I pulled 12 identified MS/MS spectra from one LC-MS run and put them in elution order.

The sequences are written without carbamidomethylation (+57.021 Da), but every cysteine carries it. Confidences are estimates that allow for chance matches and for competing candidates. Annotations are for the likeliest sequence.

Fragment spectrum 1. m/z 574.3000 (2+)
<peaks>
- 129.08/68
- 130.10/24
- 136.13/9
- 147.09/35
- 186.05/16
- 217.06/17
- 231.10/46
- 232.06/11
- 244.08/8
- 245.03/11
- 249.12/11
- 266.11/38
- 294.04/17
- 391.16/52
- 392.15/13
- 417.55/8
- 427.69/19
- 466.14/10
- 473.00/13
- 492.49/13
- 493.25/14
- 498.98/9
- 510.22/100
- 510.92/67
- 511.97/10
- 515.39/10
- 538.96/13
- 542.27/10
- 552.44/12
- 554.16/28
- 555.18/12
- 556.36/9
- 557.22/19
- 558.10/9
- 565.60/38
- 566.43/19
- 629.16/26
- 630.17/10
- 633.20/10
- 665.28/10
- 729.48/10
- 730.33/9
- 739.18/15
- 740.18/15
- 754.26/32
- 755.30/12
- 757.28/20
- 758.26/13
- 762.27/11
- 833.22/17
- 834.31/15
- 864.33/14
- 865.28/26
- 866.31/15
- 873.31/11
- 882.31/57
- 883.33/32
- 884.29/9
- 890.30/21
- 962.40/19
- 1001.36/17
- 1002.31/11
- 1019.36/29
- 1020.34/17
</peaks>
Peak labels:
147.09 y1+
294.04 y2+
391.16 y3+
554.16 y4+
754.26 y6+
882.31 y7+
1019.36 y8+
510.22 y8++
266.11 b2+
757.28 b6+
1001.36 b8+
129.08 y1-H2O+
864.33 y7-H2O+
865.28 y7-NH3+
249.12 b2-NH3+
739.18 b6-H2O+
565.60 parent-H2O++
392.15 y3+ isotope
555.18 y4+ isotope
755.30 y6+ isotope
866.31 y7-NH3+ isotope
883.33 y7+ isotope
1020.34 y8+ isotope
Possible sequences:
#1 KHQAEYPFK (99%)
Modifications: none | Protein match: ZP domain-containing protein (A0A913X4J0) | Location: 115-123 | Protein's organism: Exaiptasia diaphana

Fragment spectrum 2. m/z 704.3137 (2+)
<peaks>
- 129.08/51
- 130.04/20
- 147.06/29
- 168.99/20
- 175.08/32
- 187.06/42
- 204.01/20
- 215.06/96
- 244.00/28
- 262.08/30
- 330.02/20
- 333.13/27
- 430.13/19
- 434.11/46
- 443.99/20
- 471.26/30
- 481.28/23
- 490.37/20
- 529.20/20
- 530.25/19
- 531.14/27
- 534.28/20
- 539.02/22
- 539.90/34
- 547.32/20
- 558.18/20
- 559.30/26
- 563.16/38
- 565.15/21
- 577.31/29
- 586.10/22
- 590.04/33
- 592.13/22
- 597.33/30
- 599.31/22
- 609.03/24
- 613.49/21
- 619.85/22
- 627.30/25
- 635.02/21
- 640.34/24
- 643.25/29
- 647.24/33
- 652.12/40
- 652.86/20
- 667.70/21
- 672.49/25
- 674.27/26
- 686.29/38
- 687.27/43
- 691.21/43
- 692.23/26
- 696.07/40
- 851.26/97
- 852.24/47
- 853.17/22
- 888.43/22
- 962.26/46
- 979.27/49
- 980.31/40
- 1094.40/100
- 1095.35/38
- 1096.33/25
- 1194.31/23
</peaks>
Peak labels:
175.08 y1+
262.08 y2+
333.13 y3+
434.11 y4+
563.16 y5+
691.21 y6+
851.26 y7+
979.27 y8+
490.37 y8++
1094.40 y9+
597.33 y10++
215.06 b2+
244.00 y2-H2O+
481.28 y8-H2O++
187.06 a2+
529.20 a5+
692.23 y6+ isotope
852.24 y7+ isotope
1095.35 y9+ isotope
Possible sequences:
#1 VDVDQCQETASR (99%)
Modifications: only the fixed ones | Protein match: Thioredoxin-like protein 1 (A0A913XDP0) | Location: 63-74 | Protein's organism: Exaiptasia diaphana

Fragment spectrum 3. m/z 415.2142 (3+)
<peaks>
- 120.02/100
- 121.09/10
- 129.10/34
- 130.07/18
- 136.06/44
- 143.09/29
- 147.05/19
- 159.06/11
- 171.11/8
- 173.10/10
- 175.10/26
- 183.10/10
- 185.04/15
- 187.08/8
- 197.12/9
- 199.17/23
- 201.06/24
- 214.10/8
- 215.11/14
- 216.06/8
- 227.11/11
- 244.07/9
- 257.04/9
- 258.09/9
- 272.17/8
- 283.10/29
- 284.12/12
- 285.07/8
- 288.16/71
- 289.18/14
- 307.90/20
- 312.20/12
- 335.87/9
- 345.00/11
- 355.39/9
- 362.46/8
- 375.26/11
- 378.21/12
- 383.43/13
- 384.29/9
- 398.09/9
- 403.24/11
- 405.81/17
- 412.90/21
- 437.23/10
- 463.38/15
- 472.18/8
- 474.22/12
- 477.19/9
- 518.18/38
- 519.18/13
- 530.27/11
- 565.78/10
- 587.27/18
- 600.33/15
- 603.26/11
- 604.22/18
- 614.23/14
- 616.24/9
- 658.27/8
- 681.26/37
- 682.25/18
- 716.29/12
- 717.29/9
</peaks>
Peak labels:
147.05 y1+
378.21 y3+
477.19 y4+
614.23 y5+
307.90 y5++
412.90 y7++
463.38 y8++
129.10 y1-H2O+
120.02 Imm-F
Possible sequences:
#1 NGFTPLHVACK (99%)
Modifications: only the fixed ones

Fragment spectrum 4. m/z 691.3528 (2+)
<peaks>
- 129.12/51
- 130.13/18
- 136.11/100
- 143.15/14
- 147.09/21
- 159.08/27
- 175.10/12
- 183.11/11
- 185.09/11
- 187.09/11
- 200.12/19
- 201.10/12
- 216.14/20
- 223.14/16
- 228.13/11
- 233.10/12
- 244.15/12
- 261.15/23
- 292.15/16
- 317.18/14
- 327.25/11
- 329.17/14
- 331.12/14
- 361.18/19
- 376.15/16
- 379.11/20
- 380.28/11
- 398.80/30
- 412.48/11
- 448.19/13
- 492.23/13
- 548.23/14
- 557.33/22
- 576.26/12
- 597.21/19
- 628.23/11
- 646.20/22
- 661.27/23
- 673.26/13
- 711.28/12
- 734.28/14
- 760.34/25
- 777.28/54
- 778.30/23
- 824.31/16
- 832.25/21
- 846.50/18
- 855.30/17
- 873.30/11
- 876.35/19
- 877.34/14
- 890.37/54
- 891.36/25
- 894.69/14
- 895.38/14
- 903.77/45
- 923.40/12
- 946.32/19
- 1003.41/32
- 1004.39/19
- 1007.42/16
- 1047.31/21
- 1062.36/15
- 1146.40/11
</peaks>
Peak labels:
147.09 y1+
261.15 y2+
376.15 y3+
576.26 y5+
777.28 y7+
890.37 y8+
1003.41 y9+
379.11 b3+
492.23 b4+
129.12 y1-H2O+
673.26 y6-NH3+
233.10 b2-H2O+
361.18 b3-H2O+
876.35 b8-NH3+
223.14 a2+
778.30 y7+ isotope
891.36 y8+ isotope
1004.39 y9+ isotope
Possible sequences:
#1 YSQLLSNSLDNK (99%)
Modifications: none | Protein match: Small ribosomal subunit protein uS13 (A0A913XA48) | Location: 95-106 | Protein's organism: Exaiptasia diaphana

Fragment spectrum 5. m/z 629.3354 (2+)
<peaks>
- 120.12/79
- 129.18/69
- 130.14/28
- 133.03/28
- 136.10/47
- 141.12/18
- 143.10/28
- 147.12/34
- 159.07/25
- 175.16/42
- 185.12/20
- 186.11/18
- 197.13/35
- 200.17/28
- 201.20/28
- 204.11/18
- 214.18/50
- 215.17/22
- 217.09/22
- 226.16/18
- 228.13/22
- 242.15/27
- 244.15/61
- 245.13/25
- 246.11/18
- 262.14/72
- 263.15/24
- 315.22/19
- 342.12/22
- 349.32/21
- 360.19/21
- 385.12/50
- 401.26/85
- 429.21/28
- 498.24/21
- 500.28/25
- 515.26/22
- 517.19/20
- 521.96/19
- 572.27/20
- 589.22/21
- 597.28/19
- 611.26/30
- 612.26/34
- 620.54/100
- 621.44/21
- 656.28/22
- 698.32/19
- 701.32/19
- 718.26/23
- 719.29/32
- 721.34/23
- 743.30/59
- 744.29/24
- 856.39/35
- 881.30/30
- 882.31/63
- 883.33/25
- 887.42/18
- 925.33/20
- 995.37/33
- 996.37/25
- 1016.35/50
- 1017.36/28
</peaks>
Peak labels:
147.12 y1+
244.15 y2+
315.22 y3+
429.21 y4+
656.28 y6+
743.30 y7+
856.39 y8+
1016.35 y9+
242.15 b2+
515.26 b4+
226.16 y2-H2O+
385.12 b3-NH3+
498.24 b4-NH3+
698.32 b6-H2O+
925.33 b8-H2O+
214.18 a2+
620.54 parent-H2O++
744.29 y7+ isotope
1017.36 y9+ isotope
Possible sequences:
#1 QLCLSNINAPK (99%)
Modifications: only the fixed ones | Protein match: Staphylococcal nuclease domain-containing protein 1 (A0A913YM38) | Location: 37-47 | Protein's organism: Exaiptasia diaphana

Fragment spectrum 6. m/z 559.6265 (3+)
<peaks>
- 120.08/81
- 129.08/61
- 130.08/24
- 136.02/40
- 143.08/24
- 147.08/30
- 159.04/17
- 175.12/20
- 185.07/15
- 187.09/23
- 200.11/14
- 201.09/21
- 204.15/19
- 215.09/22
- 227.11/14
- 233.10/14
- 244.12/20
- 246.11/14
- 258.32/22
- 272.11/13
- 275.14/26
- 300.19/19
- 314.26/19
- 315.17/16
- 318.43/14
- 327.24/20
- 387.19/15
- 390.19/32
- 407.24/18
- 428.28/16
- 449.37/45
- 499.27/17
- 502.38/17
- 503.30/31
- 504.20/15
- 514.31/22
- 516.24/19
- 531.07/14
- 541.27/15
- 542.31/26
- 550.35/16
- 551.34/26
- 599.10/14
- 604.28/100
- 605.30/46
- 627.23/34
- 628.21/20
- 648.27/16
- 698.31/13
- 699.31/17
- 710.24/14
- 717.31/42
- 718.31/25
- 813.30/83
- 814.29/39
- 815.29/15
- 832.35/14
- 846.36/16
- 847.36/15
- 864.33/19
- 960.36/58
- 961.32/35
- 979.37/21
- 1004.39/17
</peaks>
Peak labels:
147.08 y1+
204.15 y2+
275.14 y3+
390.19 y4+
503.30 y5+
604.28 y6+
717.31 y7+
979.37 y9+
136.02 b2++
499.27 b4+
627.23 b5+
314.26 b5++
698.31 b6+
813.30 b7+
407.24 b7++
960.36 b8+
129.08 y1-H2O+
187.09 y2-NH3+
120.08 Imm-F
605.30 y6+ isotope
718.31 y7+ isotope
814.29 b7+ isotope
961.32 b8+ isotope
Possible sequences:
#1 IRDNQADFITLDAGK (99%)
Modifications: none | Protein match: Transferrin-like domain-containing protein (A0A913YRB0) | Location: 72-86 | Protein's organism: Exaiptasia diaphana

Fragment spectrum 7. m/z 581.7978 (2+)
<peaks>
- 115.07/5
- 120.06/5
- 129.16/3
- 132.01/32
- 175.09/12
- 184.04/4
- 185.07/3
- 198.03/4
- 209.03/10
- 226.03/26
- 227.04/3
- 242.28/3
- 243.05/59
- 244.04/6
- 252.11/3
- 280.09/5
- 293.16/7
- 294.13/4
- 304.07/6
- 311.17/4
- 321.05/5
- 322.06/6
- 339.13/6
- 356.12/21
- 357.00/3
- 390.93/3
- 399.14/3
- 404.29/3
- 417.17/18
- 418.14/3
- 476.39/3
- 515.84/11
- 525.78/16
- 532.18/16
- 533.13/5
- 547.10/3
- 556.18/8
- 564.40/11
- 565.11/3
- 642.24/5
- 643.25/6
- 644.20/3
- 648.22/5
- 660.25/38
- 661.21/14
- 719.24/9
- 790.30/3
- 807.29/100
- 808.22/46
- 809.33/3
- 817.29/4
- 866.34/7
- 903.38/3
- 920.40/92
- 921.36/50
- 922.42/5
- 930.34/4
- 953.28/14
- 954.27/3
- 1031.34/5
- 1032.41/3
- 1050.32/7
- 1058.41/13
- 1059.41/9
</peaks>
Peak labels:
175.09 y1+
304.07 y2+
417.17 y3+
532.18 y4+
660.25 y5+
807.29 y6+
404.29 y6++
920.40 y7+
243.05 b2+
356.12 b3+
399.14 y3-H2O+
642.24 y5-H2O+
643.25 y5-NH3+
790.30 y6-NH3+
903.38 y7-NH3+
515.84 y8-H2O++
226.03 b2-NH3+
339.13 b3-NH3+
120.06 Imm-F
357.00 b3+ isotope
418.14 y3+ isotope
533.13 y4+ isotope
644.20 y5-NH3+ isotope
661.21 y5+ isotope
808.22 y6+ isotope
921.36 y7+ isotope
Possible sequences:
#1 NQLFQDLER (99%)
Modifications: none

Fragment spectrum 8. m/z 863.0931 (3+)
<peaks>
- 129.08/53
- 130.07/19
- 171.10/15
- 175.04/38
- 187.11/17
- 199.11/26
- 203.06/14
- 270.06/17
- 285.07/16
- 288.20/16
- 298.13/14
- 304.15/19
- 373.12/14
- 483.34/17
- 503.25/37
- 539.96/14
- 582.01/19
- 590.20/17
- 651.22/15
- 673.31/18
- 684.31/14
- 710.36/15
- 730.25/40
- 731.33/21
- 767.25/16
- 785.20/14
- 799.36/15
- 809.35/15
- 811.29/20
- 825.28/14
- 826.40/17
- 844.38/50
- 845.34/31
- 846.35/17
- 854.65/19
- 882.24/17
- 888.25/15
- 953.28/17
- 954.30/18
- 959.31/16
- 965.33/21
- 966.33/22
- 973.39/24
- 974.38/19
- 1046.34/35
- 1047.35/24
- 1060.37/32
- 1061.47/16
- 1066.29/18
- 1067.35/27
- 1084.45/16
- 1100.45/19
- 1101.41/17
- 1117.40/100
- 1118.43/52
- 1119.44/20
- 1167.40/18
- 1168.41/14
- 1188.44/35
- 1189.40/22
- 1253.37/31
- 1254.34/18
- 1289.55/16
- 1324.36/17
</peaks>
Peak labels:
175.04 y1+
288.20 y2+
503.25 y4+
673.31 y6+
730.25 y7+
844.38 y8+
973.39 y9+
1060.37 y10+
1117.40 y11+
1188.44 y12+
1289.55 y13+
203.06 b2+
270.06 y2-H2O+
1100.45 y11-NH3+
811.29 b8-NH3+
1066.29 b11-H2O+
1067.35 b11-NH3+
1167.40 b12-H2O+
373.12 a4+
1084.45 b11+ or b23-H2O++
731.33 y7+ isotope
845.34 y8+ isotope
974.38 y9+ isotope
1061.47 y10+ isotope
1118.43 y11+ isotope
1189.40 y12+ isotope
Possible sequences:
#1 TTPTPDNTNAATITAGSENGGITNLR (99%)
Modifications: none | Protein match: DOMON domain-containing protein (A0A913WWV2) | Location: 91-116 | Protein's organism: Exaiptasia diaphana

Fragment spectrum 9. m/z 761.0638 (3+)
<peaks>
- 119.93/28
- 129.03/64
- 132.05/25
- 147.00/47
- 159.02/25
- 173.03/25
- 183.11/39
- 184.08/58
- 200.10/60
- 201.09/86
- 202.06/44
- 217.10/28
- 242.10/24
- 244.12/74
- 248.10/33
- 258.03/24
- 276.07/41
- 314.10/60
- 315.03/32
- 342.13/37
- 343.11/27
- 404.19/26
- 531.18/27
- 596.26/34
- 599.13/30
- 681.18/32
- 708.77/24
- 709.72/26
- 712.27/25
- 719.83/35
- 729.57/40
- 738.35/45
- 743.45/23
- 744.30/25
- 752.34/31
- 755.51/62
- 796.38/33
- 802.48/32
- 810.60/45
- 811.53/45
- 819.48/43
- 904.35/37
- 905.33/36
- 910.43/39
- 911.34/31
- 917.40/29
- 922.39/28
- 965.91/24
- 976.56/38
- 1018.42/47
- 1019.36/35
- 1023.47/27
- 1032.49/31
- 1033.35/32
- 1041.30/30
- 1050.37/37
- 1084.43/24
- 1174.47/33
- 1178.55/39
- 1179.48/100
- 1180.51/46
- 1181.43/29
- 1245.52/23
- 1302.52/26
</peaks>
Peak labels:
147.00 y1+
596.26 y5+
796.38 y7+
910.43 y8+
1023.47 y9+
719.83 y13++
755.51 y14++
819.48 y15++
976.56 y18++
1041.30 y19++
1084.43 y20++
201.09 b2+
531.18 b5+
743.45 b14++
129.03 y1-H2O+
242.10 y2-H2O+
173.03 a2+
744.30 a7+
Possible sequences:
#1 LSESNLQASAEQLNSLHQAIK (99%)
Modifications: none | Protein match: WH1 domain-containing protein (A0A913XQZ1) | Location: 324-344 | Protein's organism: Exaiptasia diaphana

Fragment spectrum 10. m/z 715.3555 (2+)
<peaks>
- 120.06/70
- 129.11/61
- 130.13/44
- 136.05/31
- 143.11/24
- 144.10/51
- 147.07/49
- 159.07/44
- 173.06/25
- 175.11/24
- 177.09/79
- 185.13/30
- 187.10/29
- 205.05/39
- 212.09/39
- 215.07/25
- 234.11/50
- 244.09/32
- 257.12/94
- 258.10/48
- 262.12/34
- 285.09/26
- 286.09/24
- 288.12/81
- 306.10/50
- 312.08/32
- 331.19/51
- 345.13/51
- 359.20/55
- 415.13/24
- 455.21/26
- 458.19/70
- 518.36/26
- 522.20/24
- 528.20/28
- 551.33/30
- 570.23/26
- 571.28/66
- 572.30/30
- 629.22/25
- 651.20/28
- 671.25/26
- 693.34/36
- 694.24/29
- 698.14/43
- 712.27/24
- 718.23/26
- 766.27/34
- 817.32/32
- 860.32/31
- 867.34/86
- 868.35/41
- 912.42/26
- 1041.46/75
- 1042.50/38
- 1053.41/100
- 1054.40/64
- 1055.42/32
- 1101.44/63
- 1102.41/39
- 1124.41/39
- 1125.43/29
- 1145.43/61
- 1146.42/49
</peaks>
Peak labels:
147.07 y1+
359.20 y3+
522.20 y4+
651.20 y5+
766.27 y6+
867.34 y7+
1053.41 y8+
1124.41 y9+
205.05 b2+
306.10 b3+
518.36 y8-H2O++
187.10 b2-H2O+
288.12 b3-H2O+
177.09 a2+
120.06 Imm-F
136.05 Imm-Y
159.07 Imm-W
868.35 y7+ isotope
1054.40 y8+ isotope
1125.43 y9+ isotope
Possible sequences:
#1 GFTAWTDEYLVK (99%)
Modifications: none | Protein match: JmjC domain-containing protein (A0A913XIE6) | Location: 75-86 | Protein's organism: Exaiptasia diaphana

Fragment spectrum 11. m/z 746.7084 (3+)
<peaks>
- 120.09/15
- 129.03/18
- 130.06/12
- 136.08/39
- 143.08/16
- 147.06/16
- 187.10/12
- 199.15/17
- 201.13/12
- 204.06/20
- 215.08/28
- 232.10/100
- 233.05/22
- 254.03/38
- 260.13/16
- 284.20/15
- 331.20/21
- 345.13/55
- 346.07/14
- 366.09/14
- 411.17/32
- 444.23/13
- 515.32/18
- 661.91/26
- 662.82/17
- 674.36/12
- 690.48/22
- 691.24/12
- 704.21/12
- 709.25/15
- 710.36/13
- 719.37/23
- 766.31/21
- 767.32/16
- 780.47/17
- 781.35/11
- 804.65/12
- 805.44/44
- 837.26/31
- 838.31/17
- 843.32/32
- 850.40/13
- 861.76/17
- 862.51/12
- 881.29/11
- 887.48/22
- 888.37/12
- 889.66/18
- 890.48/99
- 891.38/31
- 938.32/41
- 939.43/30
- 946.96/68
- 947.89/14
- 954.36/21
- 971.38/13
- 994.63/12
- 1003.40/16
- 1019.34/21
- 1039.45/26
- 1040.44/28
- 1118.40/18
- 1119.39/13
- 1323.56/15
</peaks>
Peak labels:
147.06 y1+
704.21 y5+
890.48 y7+
1019.34 y8+
1118.40 y9+
780.47 y13++
837.26 y14++
887.48 y15++
994.63 y17++
366.09 b3+
129.03 y1-H2O+
136.08 Imm-Y
891.38 y7+ isotope
1119.39 y9+ isotope
Possible sequences:
#1 YSDVTLVDQVVEADSQWRK (99%)
Modifications: none | Protein match: serine--tRNA ligase (A0A913XSN0) | Location: 58-76 | Protein's organism: Exaiptasia diaphana

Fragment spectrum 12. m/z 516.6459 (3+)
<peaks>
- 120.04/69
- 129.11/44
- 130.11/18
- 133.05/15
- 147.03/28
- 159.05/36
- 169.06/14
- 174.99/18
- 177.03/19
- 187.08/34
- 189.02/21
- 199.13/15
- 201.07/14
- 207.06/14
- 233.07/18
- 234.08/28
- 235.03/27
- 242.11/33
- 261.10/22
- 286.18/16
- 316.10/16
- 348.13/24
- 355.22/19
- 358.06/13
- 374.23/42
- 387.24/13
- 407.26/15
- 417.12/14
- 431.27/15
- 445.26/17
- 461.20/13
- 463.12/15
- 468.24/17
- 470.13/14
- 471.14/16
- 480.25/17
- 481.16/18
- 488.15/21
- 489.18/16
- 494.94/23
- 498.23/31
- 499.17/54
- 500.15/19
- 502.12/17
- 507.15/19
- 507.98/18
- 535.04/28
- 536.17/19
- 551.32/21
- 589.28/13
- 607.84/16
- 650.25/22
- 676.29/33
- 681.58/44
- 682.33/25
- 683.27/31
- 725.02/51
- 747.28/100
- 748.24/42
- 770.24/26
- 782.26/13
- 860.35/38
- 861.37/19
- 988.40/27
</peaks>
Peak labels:
147.03 y1+
407.26 y3+
650.25 y6+
747.28 y7+
374.23 y7++
860.35 y8+
988.40 y9+
494.94 y9++
551.32 y10++
607.84 y11++
681.58 y12++
725.02 y13++
187.08 b2+
242.11 y2-H2O+
316.10 b3-H2O+
159.05 a2+
120.04 Imm-F
748.24 y7+ isotope
861.37 y8+ isotope
Possible sequences:
#1 VSFLLKLPGADFIK (99%)
Modifications: none

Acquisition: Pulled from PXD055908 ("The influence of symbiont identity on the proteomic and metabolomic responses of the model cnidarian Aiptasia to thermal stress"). Sample organism: Exaiptasia diaphana. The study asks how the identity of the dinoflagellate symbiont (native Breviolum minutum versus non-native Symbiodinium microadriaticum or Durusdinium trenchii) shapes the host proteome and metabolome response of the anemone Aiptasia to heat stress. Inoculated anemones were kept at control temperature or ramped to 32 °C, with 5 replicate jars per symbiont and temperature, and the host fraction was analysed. The sample: material: host tissue fraction (symbionts removed). The digesting enzyme was trypsin. Precursors were fragmented using HCD; instrument: Orbitrap Fusion Lumos. Fragment tolerance: 0.5 m/z.